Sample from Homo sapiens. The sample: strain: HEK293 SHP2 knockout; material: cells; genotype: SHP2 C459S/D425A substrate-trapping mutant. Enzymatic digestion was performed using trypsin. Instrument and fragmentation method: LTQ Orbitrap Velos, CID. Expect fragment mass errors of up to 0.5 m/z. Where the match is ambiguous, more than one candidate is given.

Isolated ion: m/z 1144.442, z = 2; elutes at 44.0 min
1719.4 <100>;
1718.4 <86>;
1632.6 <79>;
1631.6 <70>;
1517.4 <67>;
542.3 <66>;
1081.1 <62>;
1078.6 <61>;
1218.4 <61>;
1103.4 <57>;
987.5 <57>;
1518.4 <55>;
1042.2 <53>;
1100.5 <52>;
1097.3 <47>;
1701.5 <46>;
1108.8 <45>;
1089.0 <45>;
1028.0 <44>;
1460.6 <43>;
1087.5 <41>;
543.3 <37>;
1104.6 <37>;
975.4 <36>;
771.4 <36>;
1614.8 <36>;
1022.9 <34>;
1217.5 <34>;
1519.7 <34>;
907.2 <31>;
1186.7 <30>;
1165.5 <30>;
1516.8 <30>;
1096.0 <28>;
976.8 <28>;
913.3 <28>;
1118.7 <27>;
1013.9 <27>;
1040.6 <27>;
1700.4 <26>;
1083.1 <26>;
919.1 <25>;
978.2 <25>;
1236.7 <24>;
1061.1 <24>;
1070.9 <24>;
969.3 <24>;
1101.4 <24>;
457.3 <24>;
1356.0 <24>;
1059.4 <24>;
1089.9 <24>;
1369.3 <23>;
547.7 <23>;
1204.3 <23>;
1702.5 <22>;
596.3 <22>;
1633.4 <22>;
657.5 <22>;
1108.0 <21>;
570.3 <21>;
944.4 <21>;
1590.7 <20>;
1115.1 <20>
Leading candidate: LLDDISNGY[Phospho]DDSEDGGHTLGD (confidence 99%)
Mods: phosphorylation on Y9
Monoisotopic mass: 2286.8802 Da
Protein: Microtubule-associated protein 1B (MAP1B, P46821)
Location: 1983-2003
Measured neutral mass: 2286.869 Da
Order not shown by the fragments: L1-D4, S12-D14, H17-D21
Labelled peaks: 1719.4: y16 iso1; 1718.4: y16; 1632.6: b14; 1631.6: y15; 1517.4: y14; 542.3: y5; 987.5: y10; 1518.4: y14 iso1; 1460.6: y13; 771.4: y8 or b7; 1217.5: y12; 969.3: y10-H2O; 457.3: b4; 1633.4: b14 iso1; 657.5: b6; 570.3: b5